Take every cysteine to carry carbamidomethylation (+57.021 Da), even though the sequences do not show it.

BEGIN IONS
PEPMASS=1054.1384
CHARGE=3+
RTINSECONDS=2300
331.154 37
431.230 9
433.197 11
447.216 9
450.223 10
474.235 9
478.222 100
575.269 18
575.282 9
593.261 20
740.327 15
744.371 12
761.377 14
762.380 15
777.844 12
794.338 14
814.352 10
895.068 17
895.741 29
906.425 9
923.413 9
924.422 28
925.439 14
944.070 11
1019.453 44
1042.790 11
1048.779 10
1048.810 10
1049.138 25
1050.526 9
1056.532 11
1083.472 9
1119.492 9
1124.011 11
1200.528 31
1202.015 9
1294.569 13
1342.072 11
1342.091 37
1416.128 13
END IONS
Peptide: TTQFPSVYAEPGAEQTEAVGDSSSKPAT[Phospho]PK - 0.70; or TTQFPSVYAEPGAEQTEAVGDSSS[Phospho]KPATPK - 0.05
The fragments leave the site open.
Observed mass: 3159.393 Da
Fragment ions (best match):
331.154 → b3
447.216 → int PSVY
478.222 → b4
575.269 → y5-H2O
575.282 → b5
593.261 → y5
744.371 → b7-NH3
761.377 → b7
777.844 → y15²⁺
906.425 → y17²⁺
924.422 → b8
1056.532 → y11-H3PO4
1083.472 → y21²⁺
1200.528 → y23²⁺
1342.091 → y26²⁺

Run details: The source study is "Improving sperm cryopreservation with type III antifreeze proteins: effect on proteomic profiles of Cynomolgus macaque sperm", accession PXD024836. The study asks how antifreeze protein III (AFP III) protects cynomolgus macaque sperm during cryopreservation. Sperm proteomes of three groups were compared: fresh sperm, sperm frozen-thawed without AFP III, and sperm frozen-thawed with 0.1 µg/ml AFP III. Sample conditions: organism: Macaca fascicularis; material: sperm. Digest: trypsin. Which instrument? timsTOF Pro.